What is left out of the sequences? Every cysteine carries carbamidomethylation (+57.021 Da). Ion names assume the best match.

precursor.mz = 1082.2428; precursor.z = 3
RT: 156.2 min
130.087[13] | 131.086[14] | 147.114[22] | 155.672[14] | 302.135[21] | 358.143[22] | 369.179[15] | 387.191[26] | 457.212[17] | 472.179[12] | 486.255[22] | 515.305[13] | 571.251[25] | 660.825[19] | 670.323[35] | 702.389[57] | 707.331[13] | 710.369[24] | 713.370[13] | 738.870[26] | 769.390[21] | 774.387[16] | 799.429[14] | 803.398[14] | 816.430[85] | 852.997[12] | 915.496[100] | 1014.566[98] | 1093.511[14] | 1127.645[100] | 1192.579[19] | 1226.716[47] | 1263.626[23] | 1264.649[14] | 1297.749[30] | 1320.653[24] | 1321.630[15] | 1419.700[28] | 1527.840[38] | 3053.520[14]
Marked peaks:
y1 +K: 147.114
y6: 702.389
y7 +N: 816.430
y8 +V: 915.496
y9 +V: 1014.566
y10 +L: 1127.645
y11 +V: 1226.716
y12 +A: 1297.749
y14 +TE: 1527.840
b4: 387.191
b5 +V: 486.255
b11: 1093.511
b12 +V: 1192.579
b13 +A: 1263.626
b14 +G: 1320.653
b15 +V: 1419.700
y1-NH3: 130.087
b4-H2O: 369.179
internal TEA: 302.135
internal PME: 358.143
internal PMEV: 457.212
Candidate peptides:
1) ESGIVSTGNTFVAGVGAGITEAVLVVNPMEVVK (confidence 99%)
PTMs: none
Monoisotopic mass: 3243.7061 Da
Share of listed intensity explained: 71%
Protein match: Succinate/fumarate mitochondrial transporter (SFC1, P33303)
Protein's organism: Saccharomyces cerevisiae
Observed mass: 3243.707 Da

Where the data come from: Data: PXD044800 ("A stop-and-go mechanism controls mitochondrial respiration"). The sample was prepared from Saccharomyces cerevisiae. Protease used: trypsin. Run on Orbitrap Exploris 480.